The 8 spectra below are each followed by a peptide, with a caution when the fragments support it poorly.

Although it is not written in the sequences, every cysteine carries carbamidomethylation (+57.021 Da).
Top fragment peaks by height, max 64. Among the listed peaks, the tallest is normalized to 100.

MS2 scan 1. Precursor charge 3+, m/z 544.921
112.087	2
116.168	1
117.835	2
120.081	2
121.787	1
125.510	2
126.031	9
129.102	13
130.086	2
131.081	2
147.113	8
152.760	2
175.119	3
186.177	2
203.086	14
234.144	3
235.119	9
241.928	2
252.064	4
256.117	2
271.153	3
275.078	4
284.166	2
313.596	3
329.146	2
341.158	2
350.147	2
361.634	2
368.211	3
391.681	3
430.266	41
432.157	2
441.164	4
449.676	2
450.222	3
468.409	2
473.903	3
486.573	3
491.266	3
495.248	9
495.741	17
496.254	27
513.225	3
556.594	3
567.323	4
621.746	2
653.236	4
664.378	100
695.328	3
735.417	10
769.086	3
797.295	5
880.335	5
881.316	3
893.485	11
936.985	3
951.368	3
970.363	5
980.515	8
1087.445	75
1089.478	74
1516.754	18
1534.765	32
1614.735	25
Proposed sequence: RNS(+79.97)NTSGTAPHPVSK (confidence 0.60); or RNSNT(+79.97)SGTAPHPVSK (confidence 0.40)
The fragments leave the site open.
Protein match: Paired amphipathic helix protein Sin3b (A0A913X7D4)
Interpreted peaks (best match):
112.087	2	Imm-R-NH3
116.168	1	?
117.835	2	?
120.081	2	?
121.787	1	?
125.510	2	?
126.031	9	?
129.102	13	y1-H2O
130.086	2	y1-NH3
131.081	2	?
147.113	8	y1
152.760	2	?
175.119	3	?
186.177	2	?
203.086	14	?
234.144	3	y2
235.119	9	?
241.928	2	?
252.064	4	?
256.117	2	?
271.153	3	b2
275.078	4	?
284.166	2	y5 2+
313.596	3	?
329.146	2	?
341.158	2	?
350.147	2	?
361.634	2	b6-H2O 2+
368.211	3	y7 2+
391.681	3	?
430.266	41	y4
432.157	2	?
441.164	4	b8-NH3 2+
449.676	2	b8 2+
450.222	3	?
468.409	2	?
473.903	3	?
486.573	3	?
491.266	3	?
495.248	9	?
495.741	17	?
496.254	27	?
513.225	3	?
556.594	3	?
567.323	4	y5
621.746	2	?
653.236	4	b5
664.378	100	y6
695.328	3	?
735.417	10	y7
769.086	3	?
797.295	5	b7
880.335	5	b8-H2O
881.316	3	b8-NH3
893.485	11	y9
936.985	3	?
951.368	3	b9-H2O
970.363	5	?
980.515	8	y10
1087.445	75	?
1089.478	74	?
1516.754	18	?
1534.765	32	?
1614.735	25	?

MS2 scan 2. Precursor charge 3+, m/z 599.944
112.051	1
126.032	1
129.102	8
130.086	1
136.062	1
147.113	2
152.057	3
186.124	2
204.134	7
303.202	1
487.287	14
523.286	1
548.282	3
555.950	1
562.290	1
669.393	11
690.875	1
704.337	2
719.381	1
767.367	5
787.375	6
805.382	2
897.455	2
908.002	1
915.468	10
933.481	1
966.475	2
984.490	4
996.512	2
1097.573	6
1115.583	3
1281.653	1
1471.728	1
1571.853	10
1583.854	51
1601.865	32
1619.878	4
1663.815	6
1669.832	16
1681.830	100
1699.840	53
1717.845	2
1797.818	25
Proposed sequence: LDRYSS(+79.97)TKS(+79.97)LPSVGK (confidence 0.45); or LDRYS(+79.97)STKS(+79.97)LPSVGK (confidence 0.40); or other (confidence 0.15)
The fragments leave the site open.
Protein match: Tight junction protein ZO-1-like (A0A913X555)
Interpreted peaks (best match):
112.051	1	?
126.032	1	?
129.102	8	y1-H2O
130.086	1	y1-NH3
136.062	1	?
147.113	2	y1
152.057	3	?
186.124	2	y2-H2O
204.134	7	y2
303.202	1	y3
487.287	14	y5
523.286	1	?
548.282	3	b4
555.950	1	?
562.290	1	?
669.393	11	y7-H3PO4
690.875	1	?
704.337	2	b6-H3PO4
719.381	1	?
767.367	5	y7
787.375	6	?
805.382	2	b7-H3PO4
897.455	2	?
908.002	1	?
915.468	10	?
933.481	1	b8-H3PO4
966.475	2	?
984.490	4	?
996.512	2	y9
1097.573	6	?
1115.583	3	?
1281.653	1	?
1471.728	1	y13-H3PO4
1571.853	10	?
1583.854	51	?
1601.865	32	?
1619.878	4	?
1663.815	6	?
1669.832	16	?
1681.830	100	?
1699.840	53	?
1717.845	2	?
1797.818	25	prec

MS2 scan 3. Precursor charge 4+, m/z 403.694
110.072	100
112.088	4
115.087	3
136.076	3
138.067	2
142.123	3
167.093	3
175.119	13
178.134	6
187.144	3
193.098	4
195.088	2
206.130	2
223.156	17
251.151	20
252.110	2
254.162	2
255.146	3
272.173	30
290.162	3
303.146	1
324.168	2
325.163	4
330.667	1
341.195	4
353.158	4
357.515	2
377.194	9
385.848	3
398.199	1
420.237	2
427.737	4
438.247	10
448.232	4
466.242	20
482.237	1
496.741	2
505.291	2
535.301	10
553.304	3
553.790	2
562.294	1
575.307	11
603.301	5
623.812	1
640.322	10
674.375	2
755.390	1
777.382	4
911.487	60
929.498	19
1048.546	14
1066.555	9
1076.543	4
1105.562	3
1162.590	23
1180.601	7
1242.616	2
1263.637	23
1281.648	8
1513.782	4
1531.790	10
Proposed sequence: HLTGGHGYRPPS(+79.97)PR (confidence 0.99)
Protein match: Uncharacterized protein (A0A913XSV9)
Interpreted peaks:
110.072	100	Imm-H
112.088	4	Imm-R-NH3
115.087	3	?
136.076	3	Imm-Y
138.067	2	?
142.123	3	?
167.093	3	int GH-CO
175.119	13	y1
178.134	6	?
187.144	3	?
193.098	4	?
195.088	2	int GH
206.130	2	?
223.156	17	a2
251.151	20	b2
252.110	2	int GGH
254.162	2	y2-H2O
255.146	3	y2-NH3
272.173	30	y2
290.162	3	?
303.146	1	?
324.168	2	?
325.163	4	?
330.667	1	b7 2+
341.195	4	y3-H3PO4
353.158	4	int TGGH
357.515	2	?
377.194	9	int GYR
385.848	3	?
398.199	1	?
420.237	2	?
427.737	4	y7-H3PO4 2+
438.247	10	y4-H3PO4
448.232	4	b5-H2O
466.242	20	b5
482.237	1	?
496.741	2	?
505.291	2	?
535.301	10	y5-H3PO4
553.304	3	?
553.790	2	?
562.294	1	?
575.307	11	a6
603.301	5	b6
623.812	1	?
640.322	10	?
674.375	2	?
755.390	1	?
777.382	4	?
911.487	60	y8-H3PO4
929.498	19	?
1048.546	14	y9-H3PO4
1066.555	9	?
1076.543	4	b10
1105.562	3	y10-H3PO4
1162.590	23	y11-H3PO4
1180.601	7	?
1242.616	2	b12-H3PO4
1263.637	23	y12-H3PO4
1281.648	8	?
1513.782	4	?
1531.790	10	?

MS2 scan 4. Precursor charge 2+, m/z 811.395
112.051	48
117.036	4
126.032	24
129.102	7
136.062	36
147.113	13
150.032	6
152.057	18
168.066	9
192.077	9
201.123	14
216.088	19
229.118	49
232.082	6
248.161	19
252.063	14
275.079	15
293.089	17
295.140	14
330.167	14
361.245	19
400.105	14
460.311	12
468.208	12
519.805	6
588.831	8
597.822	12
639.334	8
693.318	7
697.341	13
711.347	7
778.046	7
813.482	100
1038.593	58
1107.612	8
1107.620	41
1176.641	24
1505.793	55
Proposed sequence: VETSS(+79.97)PQPQQVLTK (confidence 0.95)
Protein match: Uncharacterized protein (A0A913X415)
Interpreted peaks:
112.051	48	?
117.036	4	?
126.032	24	?
129.102	7	y1-H2O
136.062	36	?
147.113	13	y1
150.032	6	?
152.057	18	?
168.066	9	?
192.077	9	?
201.123	14	a2
216.088	19	?
229.118	49	b2
232.082	6	?
248.161	19	y2
252.063	14	?
275.079	15	?
293.089	17	?
295.140	14	?
330.167	14	b3
361.245	19	y3
400.105	14	?
460.311	12	y4
468.208	12	?
519.805	6	y9 2+
588.831	8	?
597.822	12	y11-H3PO4 2+
639.334	8	?
693.318	7	?
697.341	13	y12 2+
711.347	7	?
778.046	7	?
813.482	100	y7
1038.593	58	y9
1107.612	8	y10-H3PO4
1107.620	41	?
1176.641	24	?
1505.793	55	?

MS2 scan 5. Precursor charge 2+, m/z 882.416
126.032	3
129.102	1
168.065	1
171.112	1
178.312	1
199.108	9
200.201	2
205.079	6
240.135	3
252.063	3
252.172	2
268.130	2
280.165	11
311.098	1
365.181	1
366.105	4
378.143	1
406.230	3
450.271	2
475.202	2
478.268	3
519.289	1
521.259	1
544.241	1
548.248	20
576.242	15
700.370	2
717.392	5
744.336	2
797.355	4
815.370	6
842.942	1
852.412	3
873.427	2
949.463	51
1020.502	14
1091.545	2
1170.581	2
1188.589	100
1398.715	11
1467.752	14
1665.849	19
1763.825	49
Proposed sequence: TPS(+79.97)PLPAAPPAYDTSAK (confidence 0.99)
Protein match: Tubby C-terminal domain-containing protein (A0A913XV31)
Interpreted peaks:
126.032	3	?
129.102	1	y1-H2O
168.065	1	?
171.112	1	a2
178.312	1	?
199.108	9	b2
200.201	2	?
205.079	6	?
240.135	3	int PAA
252.063	3	?
252.172	2	?
268.130	2	b3-H3PO4
280.165	11	?
311.098	1	?
365.181	1	b4-H3PO4
366.105	4	b3
378.143	1	int S(+79.97)PL
406.230	3	y4
450.271	2	int PLPAA
475.202	2	?
478.268	3	b5-H3PO4
519.289	1	?
521.259	1	y5
544.241	1	int PPAYD
548.248	20	a5
576.242	15	b5
700.370	2	?
717.392	5	b8-H3PO4
744.336	2	b7
797.355	4	b8-H2O
815.370	6	b8
842.942	1	?
852.412	3	y8
873.427	2	?
949.463	51	y9
1020.502	14	y10
1091.545	2	y11
1170.581	2	y12-H2O
1188.589	100	y12
1398.715	11	y14
1467.752	14	y15-H3PO4
1665.849	19	?
1763.825	49	prec

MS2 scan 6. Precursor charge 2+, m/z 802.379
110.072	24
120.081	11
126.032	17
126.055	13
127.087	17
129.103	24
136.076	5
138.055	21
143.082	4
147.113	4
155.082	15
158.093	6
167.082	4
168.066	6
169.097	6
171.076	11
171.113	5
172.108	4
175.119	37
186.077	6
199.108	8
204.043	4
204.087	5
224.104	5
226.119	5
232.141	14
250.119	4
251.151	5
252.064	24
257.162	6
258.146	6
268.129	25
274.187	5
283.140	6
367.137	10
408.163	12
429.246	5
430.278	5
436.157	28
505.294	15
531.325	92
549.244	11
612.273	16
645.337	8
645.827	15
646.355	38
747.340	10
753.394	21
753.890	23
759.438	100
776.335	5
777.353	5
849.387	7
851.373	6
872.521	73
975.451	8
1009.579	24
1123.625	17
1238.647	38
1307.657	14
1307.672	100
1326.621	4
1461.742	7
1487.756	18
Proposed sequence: TPS(+79.97)DNHLLDTGVVR (confidence 0.98)
Protein match: receptor protein-tyrosine kinase (A0A913XE58)
Interpreted peaks:
110.072	24	Imm-H
120.081	11	?
126.032	17	?
126.055	13	?
127.087	17	?
129.103	24	?
136.076	5	?
138.055	21	?
143.082	4	?
147.113	4	?
155.082	15	?
158.093	6	y1-NH3
167.082	4	?
168.066	6	?
169.097	6	?
171.076	11	?
171.113	5	a2
172.108	4	?
175.119	37	y1
186.077	6	?
199.108	8	b2
204.043	4	?
204.087	5	?
224.104	5	?
226.119	5	?
232.141	14	?
250.119	4	?
251.151	5	int HL
252.064	24	?
257.162	6	y2-NH3
258.146	6	int TGV
268.129	25	b3-H3PO4
274.187	5	y2
283.140	6	?
367.137	10	int DNH
408.163	12	?
429.246	5	?
430.278	5	y4
436.157	28	?
505.294	15	y9 2+
531.325	92	y5
549.244	11	?
612.273	16	?
645.337	8	?
645.827	15	?
646.355	38	y6
747.340	10	b7-H3PO4
753.394	21	prec-H3PO4 2+
753.890	23	prec-H3PO4 2+ 13C
759.438	100	y7
776.335	5	?
777.353	5	?
849.387	7	?
851.373	6	?
872.521	73	y8
975.451	8	b9-H3PO4
1009.579	24	y9
1123.625	17	y10
1238.647	38	y11
1307.657	14	?
1307.672	100	y12-H3PO4
1326.621	4	?
1461.742	7	?
1487.756	18	?

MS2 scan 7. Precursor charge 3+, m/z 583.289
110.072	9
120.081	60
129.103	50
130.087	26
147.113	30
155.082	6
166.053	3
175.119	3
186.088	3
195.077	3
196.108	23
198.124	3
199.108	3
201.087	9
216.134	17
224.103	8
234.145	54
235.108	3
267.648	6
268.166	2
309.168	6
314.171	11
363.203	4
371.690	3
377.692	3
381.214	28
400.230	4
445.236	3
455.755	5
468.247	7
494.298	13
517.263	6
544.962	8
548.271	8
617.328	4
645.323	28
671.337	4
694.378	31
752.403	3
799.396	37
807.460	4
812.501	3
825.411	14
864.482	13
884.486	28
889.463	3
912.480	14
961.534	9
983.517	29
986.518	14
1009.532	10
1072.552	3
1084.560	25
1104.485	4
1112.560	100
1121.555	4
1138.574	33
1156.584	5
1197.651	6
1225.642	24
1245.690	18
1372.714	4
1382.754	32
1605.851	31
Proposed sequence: TS(+79.97)PHRQPGIAEIFSK (confidence 0.75); or T(+79.97)SPHRQPGIAEIFSK (confidence 0.20)
The fragments leave the site open.
Protein match: DNA (cytosine-5)-methyltransferase (A0A913XJJ0)
Interpreted peaks (best match):
110.072	9	Imm-H
120.081	60	Imm-F
129.103	50	y1-H2O
130.087	26	y1-NH3
147.113	30	y1
155.082	6	?
166.053	3	?
175.119	3	?
186.088	3	?
195.077	3	?
196.108	23	?
198.124	3	?
199.108	3	?
201.087	9	?
216.134	17	y2-H2O
224.103	8	?
234.145	54	y2
235.108	3	?
267.648	6	?
268.166	2	int PGI
309.168	6	?
314.171	11	int IAE
363.203	4	y3-H2O
371.690	3	?
377.692	3	?
381.214	28	y3
400.230	4	?
445.236	3	?
455.755	5	?
468.247	7	int PGIAE
494.298	13	y4
517.263	6	?
544.962	8	?
548.271	8	?
617.328	4	?
645.323	28	?
671.337	4	?
694.378	31	y6
752.403	3	?
799.396	37	?
807.460	4	y7
812.501	3	?
825.411	14	?
864.482	13	y8
884.486	28	?
889.463	3	?
912.480	14	?
961.534	9	y9
983.517	29	?
986.518	14	?
1009.532	10	?
1072.552	3	?
1084.560	25	?
1104.485	4	?
1112.560	100	?
1121.555	4	?
1138.574	33	?
1156.584	5	b11-H3PO4
1197.651	6	?
1225.642	24	?
1245.690	18	y11
1372.714	4	?
1382.754	32	y12
1605.851	31	?

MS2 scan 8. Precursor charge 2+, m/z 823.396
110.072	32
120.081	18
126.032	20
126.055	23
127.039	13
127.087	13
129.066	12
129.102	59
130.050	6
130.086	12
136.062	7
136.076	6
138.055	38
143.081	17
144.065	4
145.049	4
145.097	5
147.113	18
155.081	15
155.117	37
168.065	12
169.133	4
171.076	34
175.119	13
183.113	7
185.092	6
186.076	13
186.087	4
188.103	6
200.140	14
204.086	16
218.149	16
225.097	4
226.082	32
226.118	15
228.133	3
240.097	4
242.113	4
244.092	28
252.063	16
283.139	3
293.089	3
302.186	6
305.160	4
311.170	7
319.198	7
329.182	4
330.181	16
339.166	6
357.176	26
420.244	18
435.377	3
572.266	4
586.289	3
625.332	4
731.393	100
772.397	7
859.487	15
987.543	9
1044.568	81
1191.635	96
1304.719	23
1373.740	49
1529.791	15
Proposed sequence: S(+79.97)SSIFGGAKPVDTTAK (confidence 0.75); or SSS(+79.97)IFGGAKPVDTTAK (confidence 0.10); or SS(+79.97)SIFGGAKPVDTTAK (confidence 0.10)
The fragments leave the site open.
Interpreted peaks (best match):
110.072	32	?
120.081	18	Imm-F
126.032	20	?
126.055	23	?
127.039	13	?
127.087	13	?
129.066	12	int GA
129.102	59	y1-H2O
130.050	6	?
130.086	12	y1-NH3
136.062	7	?
136.076	6	?
138.055	38	?
143.081	17	?
144.065	4	?
145.049	4	?
145.097	5	?
147.113	18	y1
155.081	15	?
155.117	37	?
168.065	12	?
169.133	4	?
171.076	34	?
175.119	13	?
183.113	7	?
185.092	6	?
186.076	13	?
186.087	4	int GGA
188.103	6	?
200.140	14	y2-H2O
204.086	16	?
218.149	16	y2
225.097	4	?
226.082	32	?
226.118	15	?
228.133	3	?
240.097	4	?
242.113	4	?
244.092	28	b3-H3PO4
252.063	16	?
283.139	3	?
293.089	3	?
302.186	6	?
305.160	4	?
311.170	7	?
319.198	7	y3
329.182	4	?
330.181	16	?
339.166	6	?
357.176	26	b4-H3PO4
420.244	18	y4
435.377	3	?
572.266	4	?
586.289	3	?
625.332	4	?
731.393	100	y7
772.397	7	?
859.487	15	y8
987.543	9	y10
1044.568	81	y11
1191.635	96	y12
1304.719	23	y13
1373.740	49	y14-H2O
1529.791	15	?

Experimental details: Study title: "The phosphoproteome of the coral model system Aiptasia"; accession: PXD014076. Sampled organism(s): Exaiptasia diaphana. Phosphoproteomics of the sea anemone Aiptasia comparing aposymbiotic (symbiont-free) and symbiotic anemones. The peptides come from proteins digested with trypsin. Note that fragments of known charge are reported as if singly charged.